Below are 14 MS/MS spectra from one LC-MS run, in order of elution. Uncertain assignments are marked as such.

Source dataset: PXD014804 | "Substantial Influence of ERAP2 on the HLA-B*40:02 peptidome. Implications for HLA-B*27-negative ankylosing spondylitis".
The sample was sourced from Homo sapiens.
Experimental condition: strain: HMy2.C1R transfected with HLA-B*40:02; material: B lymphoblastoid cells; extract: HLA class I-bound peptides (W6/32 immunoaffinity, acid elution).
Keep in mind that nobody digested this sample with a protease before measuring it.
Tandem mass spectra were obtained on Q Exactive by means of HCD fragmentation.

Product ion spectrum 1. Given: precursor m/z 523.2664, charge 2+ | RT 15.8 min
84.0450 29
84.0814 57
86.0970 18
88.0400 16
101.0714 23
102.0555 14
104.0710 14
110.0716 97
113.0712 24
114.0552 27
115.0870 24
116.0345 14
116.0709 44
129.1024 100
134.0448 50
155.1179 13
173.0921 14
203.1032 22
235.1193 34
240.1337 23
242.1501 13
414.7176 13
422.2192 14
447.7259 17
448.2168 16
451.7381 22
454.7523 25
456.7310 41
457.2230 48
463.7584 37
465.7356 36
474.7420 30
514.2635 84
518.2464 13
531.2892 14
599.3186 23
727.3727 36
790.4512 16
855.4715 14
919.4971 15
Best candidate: RELDKSNSP, probability 45%
Identified fragments:
84.0450 29 imm. E-H2O
84.0814 57 imm. K-NH3
86.0970 18 imm. L/I
88.0400 16 imm. D
101.0714 23 ?
102.0555 14 imm. E
104.0710 14 ?
110.0716 97 ?
113.0712 24 ?
114.0552 27 ?
115.0870 24 ?
116.0345 14 ?
116.0709 44 y1
129.1024 100 ?
134.0448 50 ?
155.1179 13 ?
173.0921 14 ?
203.1032 22 y2
235.1193 34 ?
240.1337 23 ?
242.1501 13 ?
414.7176 13 ?
422.2192 14 b7 2+
447.7259 17 ?
448.2168 16 ?
451.7381 22 ?
454.7523 25 ?
456.7310 41 b8-H2O 2+
457.2230 48 b8-NH3 2+
463.7584 37 ?
465.7356 36 b8 2+
474.7420 30 ?
514.2635 84 b4
518.2464 13 ?
531.2892 14 ?
599.3186 23 ?
727.3727 36 ?
790.4512 16 ?
855.4715 14 ?
919.4971 15 ?

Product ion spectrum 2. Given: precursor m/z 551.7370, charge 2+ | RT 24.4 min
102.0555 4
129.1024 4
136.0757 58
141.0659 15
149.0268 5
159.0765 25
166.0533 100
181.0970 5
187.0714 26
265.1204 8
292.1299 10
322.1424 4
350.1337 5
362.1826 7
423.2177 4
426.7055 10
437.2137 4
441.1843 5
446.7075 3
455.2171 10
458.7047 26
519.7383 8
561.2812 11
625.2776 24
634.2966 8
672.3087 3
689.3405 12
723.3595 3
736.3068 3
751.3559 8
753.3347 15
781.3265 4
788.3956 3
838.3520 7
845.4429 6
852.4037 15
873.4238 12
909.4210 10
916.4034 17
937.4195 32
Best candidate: no confident match

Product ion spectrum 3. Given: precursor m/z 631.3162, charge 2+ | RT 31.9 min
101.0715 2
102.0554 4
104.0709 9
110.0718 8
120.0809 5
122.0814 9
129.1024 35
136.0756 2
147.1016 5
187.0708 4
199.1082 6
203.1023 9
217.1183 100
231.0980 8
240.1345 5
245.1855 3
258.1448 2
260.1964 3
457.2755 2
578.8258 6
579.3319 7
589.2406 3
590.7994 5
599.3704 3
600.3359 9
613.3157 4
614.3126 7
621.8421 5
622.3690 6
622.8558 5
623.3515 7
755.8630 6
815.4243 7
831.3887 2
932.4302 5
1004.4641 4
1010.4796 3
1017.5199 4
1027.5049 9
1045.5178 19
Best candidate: TETQEKNTLPT, probability 90%
Modified residues: none; Elemental formula: C52H88N14O22; Theoretical neutral mass: 1260.6198 Da; Bond coverage: 5 of 10; Source protein: Thymosin beta-10 (TMSB10, P63313); Residues: 21-31
Identified fragments:
101.0715 2 imm. Q
102.0554 4 y1-H2O
104.0709 9 ?
110.0718 8 ?
120.0809 5 ?
122.0814 9 ?
129.1024 35 ?
136.0756 2 ?
147.1016 5 ?
187.0708 4 ?
199.1082 6 y2-H2O
203.1023 9 a2
217.1183 100 y2
231.0980 8 b2
240.1345 5 internal EK-H2O
245.1855 3 ?
258.1448 2 internal EK
260.1964 3 ?
457.2755 2 internal KNTL
578.8258 6 ?
579.3319 7 ?
589.2406 3 b5
590.7994 5 ?
599.3704 3 ?
600.3359 9 ?
613.3157 4 ?
614.3126 7 ?
621.8421 5 ?
622.3690 6 ?
622.8558 5 ?
623.3515 7 ?
755.8630 6 ?
815.4243 7 ?
831.3887 2 b7
932.4302 5 b8
1004.4641 4 ?
1010.4796 3 ?
1017.5199 4 a9
1027.5049 9 b9-H2O
1045.5178 19 b9

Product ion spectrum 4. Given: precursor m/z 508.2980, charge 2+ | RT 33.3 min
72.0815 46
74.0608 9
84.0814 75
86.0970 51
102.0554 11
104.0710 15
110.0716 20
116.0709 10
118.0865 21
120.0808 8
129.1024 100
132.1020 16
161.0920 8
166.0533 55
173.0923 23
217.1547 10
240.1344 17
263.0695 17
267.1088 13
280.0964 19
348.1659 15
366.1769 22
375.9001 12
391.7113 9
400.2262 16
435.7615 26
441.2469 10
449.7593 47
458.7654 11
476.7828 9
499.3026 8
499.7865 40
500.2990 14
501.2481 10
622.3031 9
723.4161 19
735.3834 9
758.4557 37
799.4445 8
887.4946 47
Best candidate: KENGRTLVV, probability 85%
Modified residues: none; Elemental formula: C43H78N14O14; Theoretical neutral mass: 1014.5822 Da; Bond coverage: 4 of 8; Source protein: Lysine-specific demethylase 3B (KDM3B, Q7LBC6); Residues: 361-369
Identified fragments:
72.0815 46 imm. V
74.0608 9 imm. T
84.0814 75 imm. K-NH3
86.0970 51 imm. L/I
102.0554 11 imm. E
104.0710 15 ?
110.0716 20 ?
116.0709 10 ?
118.0865 21 y1
120.0808 8 ?
129.1024 100 ?
132.1020 16 ?
161.0920 8 ?
166.0533 55 ?
173.0923 23 ?
217.1547 10 y2
240.1344 17 b2-H2O
263.0695 17 ?
267.1088 13 ?
280.0964 19 ?
348.1659 15 ?
366.1769 22 ?
375.9001 12 ?
391.7113 9 b7-NH3 2+
400.2262 16 b7 2+
435.7615 26 ?
441.2469 10 b8-NH3 2+
449.7593 47 b8 2+
458.7654 11 ?
476.7828 9 ?
499.3026 8 ?
499.7865 40 parent-NH3 2+
500.2990 14 ?
501.2481 10 ?
622.3031 9 ?
723.4161 19 ?
735.3834 9 ?
758.4557 37 y7
799.4445 8 b7
887.4946 47 y8

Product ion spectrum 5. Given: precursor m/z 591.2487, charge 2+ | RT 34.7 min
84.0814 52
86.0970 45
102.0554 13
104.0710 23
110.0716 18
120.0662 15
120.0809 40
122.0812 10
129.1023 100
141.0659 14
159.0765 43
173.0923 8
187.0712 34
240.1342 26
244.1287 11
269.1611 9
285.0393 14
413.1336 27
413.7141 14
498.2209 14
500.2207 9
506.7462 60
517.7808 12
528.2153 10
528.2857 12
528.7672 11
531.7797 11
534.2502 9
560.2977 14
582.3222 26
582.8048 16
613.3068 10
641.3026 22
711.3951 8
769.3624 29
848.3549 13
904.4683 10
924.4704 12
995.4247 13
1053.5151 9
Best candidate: no peptide assigned

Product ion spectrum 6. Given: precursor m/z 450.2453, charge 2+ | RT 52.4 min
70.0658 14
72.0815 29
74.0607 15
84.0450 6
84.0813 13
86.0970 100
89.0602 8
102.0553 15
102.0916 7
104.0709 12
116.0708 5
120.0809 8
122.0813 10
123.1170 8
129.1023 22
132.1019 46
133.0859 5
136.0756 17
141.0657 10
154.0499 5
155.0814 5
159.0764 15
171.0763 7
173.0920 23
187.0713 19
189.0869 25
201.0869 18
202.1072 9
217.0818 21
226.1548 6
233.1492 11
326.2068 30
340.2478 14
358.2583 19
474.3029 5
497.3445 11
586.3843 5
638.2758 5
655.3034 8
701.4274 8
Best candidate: KEDPANIL, probability 60%
Identified fragments:
70.0658 14 imm. P
72.0815 29 ?
74.0607 15 ?
84.0450 6 imm. E-H2O
84.0813 13 imm. K-NH3
86.0970 100 imm. L/I
89.0602 8 ?
102.0553 15 imm. E
102.0916 7 ?
104.0709 12 ?
116.0708 5 ?
120.0809 8 ?
122.0813 10 ?
123.1170 8 ?
129.1023 22 ?
132.1019 46 y1
133.0859 5 ?
136.0756 17 ?
141.0657 10 ?
154.0499 5 ?
155.0814 5 ?
159.0764 15 ?
171.0763 7 ?
173.0920 23 ?
187.0713 19 ?
189.0869 25 ?
201.0869 18 ?
202.1072 9 ?
217.0818 21 ?
226.1548 6 ?
233.1492 11 ?
326.2068 30 ?
340.2478 14 ?
358.2583 19 ?
474.3029 5 ?
497.3445 11 ?
586.3843 5 ?
638.2758 5 b6-NH3
655.3034 8 b6
701.4274 8 ?

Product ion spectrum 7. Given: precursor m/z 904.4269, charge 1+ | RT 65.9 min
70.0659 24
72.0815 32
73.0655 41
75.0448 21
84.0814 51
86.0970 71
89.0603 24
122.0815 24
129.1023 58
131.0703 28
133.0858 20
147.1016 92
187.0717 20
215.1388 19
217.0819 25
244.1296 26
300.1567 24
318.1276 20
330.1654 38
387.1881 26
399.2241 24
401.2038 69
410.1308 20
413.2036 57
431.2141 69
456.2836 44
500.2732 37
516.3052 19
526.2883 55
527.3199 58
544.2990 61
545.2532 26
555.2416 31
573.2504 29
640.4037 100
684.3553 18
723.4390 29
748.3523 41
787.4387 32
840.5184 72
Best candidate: GETDGIAEL, probability 65%; or SETPSAAEL, probability 10%
The fragments do not clearly separate these candidates.
Identified fragments (top candidate):
70.0659 24 ?
72.0815 32 ?
73.0655 41 ?
75.0448 21 ?
84.0814 51 ?
86.0970 71 imm. L/I
89.0603 24 ?
122.0815 24 ?
129.1023 58 ?
131.0703 28 ?
133.0858 20 ?
147.1016 92 ?
187.0717 20 b2
215.1388 19 ?
217.0819 25 ?
244.1296 26 ?
300.1567 24 ?
318.1276 20 ?
330.1654 38 ?
387.1881 26 ?
399.2241 24 ?
401.2038 69 ?
410.1308 20 ?
413.2036 57 ?
431.2141 69 ?
456.2836 44 ?
500.2732 37 ?
516.3052 19 ?
526.2883 55 ?
527.3199 58 ?
544.2990 61 ?
545.2532 26 a6
555.2416 31 b6-H2O
573.2504 29 b6
640.4037 100 ?
684.3553 18 ?
723.4390 29 ?
748.3523 41 ?
787.4387 32 ?
840.5184 72 ?

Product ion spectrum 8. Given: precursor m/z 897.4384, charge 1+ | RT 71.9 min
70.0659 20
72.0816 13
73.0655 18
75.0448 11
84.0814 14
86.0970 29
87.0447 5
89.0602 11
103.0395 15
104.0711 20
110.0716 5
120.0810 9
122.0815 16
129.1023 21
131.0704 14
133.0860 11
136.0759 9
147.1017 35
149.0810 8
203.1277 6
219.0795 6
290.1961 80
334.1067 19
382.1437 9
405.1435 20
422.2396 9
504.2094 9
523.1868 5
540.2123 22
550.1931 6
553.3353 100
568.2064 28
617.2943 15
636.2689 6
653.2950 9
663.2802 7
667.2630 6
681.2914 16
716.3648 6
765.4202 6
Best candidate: GEM[+15.9949]AYIVV, probability 90%
Modified residues: oxidation on M3; Elemental formula: C40H64N8O13S; Theoretical neutral mass: 896.4314 Da; Bond coverage: 4 of 7; Source protein: E3 ubiquitin-protein ligase RNF213 (RNF213, Q63HN8); Residues: 3688-3695
Identified fragments:
70.0659 20 ?
72.0816 13 imm. V
73.0655 18 ?
75.0448 11 ?
84.0814 14 ?
86.0970 29 imm. L/I
87.0447 5 ?
89.0602 11 ?
103.0395 15 ?
104.0711 20 ?
110.0716 5 ?
120.0810 9 ?
122.0815 16 ?
129.1023 21 ?
131.0704 14 ?
133.0860 11 ?
136.0759 9 imm. Y
147.1017 35 ?
149.0810 8 ?
203.1277 6 ?
219.0795 6 ?
290.1961 80 ?
334.1067 19 b3
382.1437 9 internal M[+15.9949]AY
405.1435 20 b4
422.2396 9 ?
504.2094 9 b5-CH4SO
523.1868 5 ?
540.2123 22 a5
550.1931 6 b5-H2O
553.3353 100 ?
568.2064 28 b5
617.2943 15 b6-CH4SO
636.2689 6 ?
653.2950 9 a6
663.2802 7 b6-H2O
667.2630 6 ?
681.2914 16 b6
716.3648 6 b7-CH4SO
765.4202 6 ?

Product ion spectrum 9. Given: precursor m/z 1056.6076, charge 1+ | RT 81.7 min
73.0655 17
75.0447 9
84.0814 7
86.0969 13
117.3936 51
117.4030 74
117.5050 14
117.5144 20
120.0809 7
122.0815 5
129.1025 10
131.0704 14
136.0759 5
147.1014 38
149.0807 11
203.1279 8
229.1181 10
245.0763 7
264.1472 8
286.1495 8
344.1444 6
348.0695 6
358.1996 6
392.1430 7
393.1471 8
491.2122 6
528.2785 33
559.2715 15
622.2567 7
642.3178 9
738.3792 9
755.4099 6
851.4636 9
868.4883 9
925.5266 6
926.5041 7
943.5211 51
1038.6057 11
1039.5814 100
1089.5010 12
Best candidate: RELENLIGI, probability 95%
Modified residues: none; Elemental formula: C46H81N13O15; Theoretical neutral mass: 1055.5975 Da; Bond coverage: 6 of 8; Source protein: Centromere protein R (ITGB3BP, Q13352); Residues: 117-125
Identified fragments:
73.0655 17 ?
75.0447 9 ?
84.0814 7 ?
86.0969 13 imm. L/I
117.3936 51 ?
117.4030 74 ?
117.5050 14 ?
117.5144 20 ?
120.0809 7 ?
122.0815 5 ?
129.1025 10 ?
131.0704 14 ?
136.0759 5 ?
147.1014 38 ?
149.0807 11 ?
203.1279 8 ?
229.1181 10 ?
245.0763 7 ?
264.1472 8 ?
286.1495 8 b2
344.1444 6 ?
348.0695 6 ?
358.1996 6 ?
392.1430 7 ?
393.1471 8 ?
491.2122 6 ?
528.2785 33 b4
559.2715 15 ?
622.2567 7 ?
642.3178 9 b5
738.3792 9 b6-NH3
755.4099 6 b6
851.4636 9 b7-NH3
868.4883 9 b7
925.5266 6 b8
926.5041 7 ?
943.5211 51 ?
1038.6057 11 parent-H2O
1039.5814 100 parent-NH3
1089.5010 12 ?

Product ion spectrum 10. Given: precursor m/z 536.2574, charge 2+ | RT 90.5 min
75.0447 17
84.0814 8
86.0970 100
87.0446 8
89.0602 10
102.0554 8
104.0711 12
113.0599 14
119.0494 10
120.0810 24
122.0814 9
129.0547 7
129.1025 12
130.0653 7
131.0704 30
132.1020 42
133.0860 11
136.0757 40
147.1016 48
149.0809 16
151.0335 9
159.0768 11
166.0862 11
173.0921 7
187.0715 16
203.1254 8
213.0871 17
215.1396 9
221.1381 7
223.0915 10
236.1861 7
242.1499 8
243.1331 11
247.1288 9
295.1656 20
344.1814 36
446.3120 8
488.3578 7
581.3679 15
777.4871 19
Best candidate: GELQNWPDL, probability 95%
Modified residues: none; Elemental formula: C48H70N12O16; Theoretical neutral mass: 1070.5033 Da; Bond coverage: 4 of 8; Source protein: Transportin-1 (TNPO1, Q92973); Residues: 129-137
Identified fragments:
75.0447 17 ?
84.0814 8 ?
86.0970 100 imm. L/I
87.0446 8 ?
89.0602 10 ?
102.0554 8 imm. E
104.0711 12 ?
113.0599 14 ?
119.0494 10 ?
120.0810 24 ?
122.0814 9 ?
129.0547 7 ?
129.1025 12 ?
130.0653 7 ?
131.0704 30 ?
132.1020 42 y1
133.0860 11 ?
136.0757 40 ?
147.1016 48 ?
149.0809 16 ?
151.0335 9 ?
159.0768 11 a2
166.0862 11 ?
173.0921 7 ?
187.0715 16 b2
203.1254 8 ?
213.0871 17 ?
215.1396 9 ?
221.1381 7 ?
223.0915 10 ?
236.1861 7 ?
242.1499 8 ?
243.1331 11 ?
247.1288 9 y2
295.1656 20 ?
344.1814 36 y3
446.3120 8 ?
488.3578 7 ?
581.3679 15 ?
777.4871 19 ?

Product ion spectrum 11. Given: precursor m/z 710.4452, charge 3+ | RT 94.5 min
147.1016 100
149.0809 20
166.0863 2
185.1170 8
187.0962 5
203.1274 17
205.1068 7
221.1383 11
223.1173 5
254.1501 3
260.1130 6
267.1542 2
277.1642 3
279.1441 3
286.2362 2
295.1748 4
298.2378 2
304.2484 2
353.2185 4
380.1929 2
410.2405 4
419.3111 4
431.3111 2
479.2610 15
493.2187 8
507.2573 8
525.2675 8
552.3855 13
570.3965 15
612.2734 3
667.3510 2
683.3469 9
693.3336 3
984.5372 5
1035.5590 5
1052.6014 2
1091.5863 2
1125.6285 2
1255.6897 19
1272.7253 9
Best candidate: none found

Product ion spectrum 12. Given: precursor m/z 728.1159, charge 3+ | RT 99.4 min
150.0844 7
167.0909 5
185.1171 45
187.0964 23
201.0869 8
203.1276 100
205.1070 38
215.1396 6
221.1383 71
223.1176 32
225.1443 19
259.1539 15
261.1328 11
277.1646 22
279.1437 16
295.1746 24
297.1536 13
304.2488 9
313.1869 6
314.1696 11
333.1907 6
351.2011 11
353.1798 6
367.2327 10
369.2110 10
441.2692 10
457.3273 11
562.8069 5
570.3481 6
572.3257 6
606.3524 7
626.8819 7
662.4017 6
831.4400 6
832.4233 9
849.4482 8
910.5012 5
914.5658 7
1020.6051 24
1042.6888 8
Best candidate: no reliable match

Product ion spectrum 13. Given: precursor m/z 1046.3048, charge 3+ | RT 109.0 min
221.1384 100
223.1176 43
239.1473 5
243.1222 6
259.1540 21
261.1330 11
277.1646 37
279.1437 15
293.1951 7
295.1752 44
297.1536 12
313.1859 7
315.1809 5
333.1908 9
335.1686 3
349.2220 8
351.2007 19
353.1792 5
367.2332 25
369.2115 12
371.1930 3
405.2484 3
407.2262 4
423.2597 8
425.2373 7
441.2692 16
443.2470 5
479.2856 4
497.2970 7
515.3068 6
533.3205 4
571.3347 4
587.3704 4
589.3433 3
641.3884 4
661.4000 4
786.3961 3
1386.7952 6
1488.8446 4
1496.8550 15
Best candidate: unidentified

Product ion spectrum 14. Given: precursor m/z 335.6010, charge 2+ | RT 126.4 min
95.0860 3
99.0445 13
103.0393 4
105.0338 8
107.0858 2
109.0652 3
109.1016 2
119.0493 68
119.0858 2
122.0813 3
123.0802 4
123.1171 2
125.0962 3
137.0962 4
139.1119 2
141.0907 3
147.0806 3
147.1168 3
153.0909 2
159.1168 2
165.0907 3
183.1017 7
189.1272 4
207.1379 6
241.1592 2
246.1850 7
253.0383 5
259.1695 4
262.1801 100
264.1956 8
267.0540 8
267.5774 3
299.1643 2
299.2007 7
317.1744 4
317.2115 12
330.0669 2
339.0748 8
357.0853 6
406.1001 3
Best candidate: unassigned